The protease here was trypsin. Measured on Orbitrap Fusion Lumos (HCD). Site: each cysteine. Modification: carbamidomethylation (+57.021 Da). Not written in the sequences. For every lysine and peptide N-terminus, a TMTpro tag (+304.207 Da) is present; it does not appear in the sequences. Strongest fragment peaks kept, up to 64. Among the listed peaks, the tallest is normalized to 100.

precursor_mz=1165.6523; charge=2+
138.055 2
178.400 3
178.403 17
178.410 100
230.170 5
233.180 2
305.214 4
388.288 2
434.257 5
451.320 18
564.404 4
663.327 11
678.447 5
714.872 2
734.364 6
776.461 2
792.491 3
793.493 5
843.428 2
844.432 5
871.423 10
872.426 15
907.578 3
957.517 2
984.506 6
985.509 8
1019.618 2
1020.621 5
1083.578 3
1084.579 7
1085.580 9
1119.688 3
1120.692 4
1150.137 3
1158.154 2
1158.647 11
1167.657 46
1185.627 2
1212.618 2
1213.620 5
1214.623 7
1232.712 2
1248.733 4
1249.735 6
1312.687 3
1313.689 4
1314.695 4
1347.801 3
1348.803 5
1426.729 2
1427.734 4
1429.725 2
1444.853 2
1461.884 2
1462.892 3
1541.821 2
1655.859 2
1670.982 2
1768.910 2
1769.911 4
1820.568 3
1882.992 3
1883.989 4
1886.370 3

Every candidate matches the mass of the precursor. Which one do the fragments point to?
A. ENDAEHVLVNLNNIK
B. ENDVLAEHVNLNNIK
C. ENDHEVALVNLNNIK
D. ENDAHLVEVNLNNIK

D
Series b and y, matched ions: 9 for A, 8 for B, 8 for C and 12 for D.

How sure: 99%
Fragment annotation:
* 451.32 = y1
* 564.40 = y2
* 678.45 = y3
* 792.49 = y4
* 1019.62 = y6
* 434.26 = b1
* 663.33 = b3
* 734.36 = b4
* 871.42 = b5
* 984.51 = b6
* 1083.58 = b7
* 1212.62 = b8
* 843.43 = a5
* 305.21 = tag ion